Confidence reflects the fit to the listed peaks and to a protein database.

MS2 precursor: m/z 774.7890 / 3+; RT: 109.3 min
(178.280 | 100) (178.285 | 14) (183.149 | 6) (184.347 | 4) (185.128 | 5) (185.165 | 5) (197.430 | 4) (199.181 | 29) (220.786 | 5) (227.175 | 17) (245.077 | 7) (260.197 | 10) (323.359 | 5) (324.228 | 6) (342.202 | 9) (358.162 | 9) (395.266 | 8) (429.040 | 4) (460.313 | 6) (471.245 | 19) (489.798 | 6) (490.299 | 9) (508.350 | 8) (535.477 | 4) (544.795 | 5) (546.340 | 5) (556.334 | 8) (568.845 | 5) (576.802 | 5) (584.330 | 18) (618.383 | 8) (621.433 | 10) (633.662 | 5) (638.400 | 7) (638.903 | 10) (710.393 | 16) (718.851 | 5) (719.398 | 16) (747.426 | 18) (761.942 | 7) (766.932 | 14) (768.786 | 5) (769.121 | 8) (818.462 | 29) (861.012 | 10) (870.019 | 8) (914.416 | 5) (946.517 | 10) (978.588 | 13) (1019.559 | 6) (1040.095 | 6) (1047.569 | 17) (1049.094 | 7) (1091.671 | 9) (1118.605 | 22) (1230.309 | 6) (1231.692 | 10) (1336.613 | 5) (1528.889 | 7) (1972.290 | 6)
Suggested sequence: LIDEIPIIALLATQAEGTTVIK 99%
Mods: none | Precursor mass error: -0.3 ppm | Bonds covered: 15 of 21 | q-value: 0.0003 | Protein match: 3-phosphoshikimate 1-carboxyvinyltransferase (aroA, P20691) | Protein positions: 310-331 | Species: Bacillus subtilis | Neutral mass: 2321.345 Da
Peak labels: 260.197 [y(2)] | 460.313 [y(4)] | 618.383 [y(6)] | 747.426 [y(7)] | 818.462 [y(8)] | 946.517 [y(9)] | 1047.569 [y(10)] | 1118.605 [y(11)] | 1231.692 [y(12)] | 1528.889 [y(15)] | 870.019 [y(17) 2+] | 227.175 [b(2)] | 342.202 [b(3)] | 471.245 [b(4)] | 584.330 [b(5)] | 978.588 [b(9)] | 1091.671 [b(10)] | 861.012 [y(17)-H2O 2+] | 199.181 [a(2)] | 556.334 [a(5)] | 768.786 [precursor-H2O 3+] | 769.121 [precursor-NH3 3+] | 185.128 [IA internal] | 245.077 [DE internal] | 324.228 [IPI internal] | 358.162 [IDE internal] | 395.266 [PIIA internal] | 508.350 [PIIAL internal] | 621.433 [PIIALL internal]

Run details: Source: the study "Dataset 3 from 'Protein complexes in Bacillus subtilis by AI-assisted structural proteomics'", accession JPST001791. The biological material was derived from Bacillus subtilis subsp. subtilis str. 168. Recorded for this sample: strain: 168; material: cells, soluble proteome; treatment: in-cell crosslinking with DSSO; extract: crosslinked peptides enriched by cation exchange and size exclusion chromatography. enzyme=trypsin. Tandem mass spectra were obtained on Orbitrap Fusion Lumos.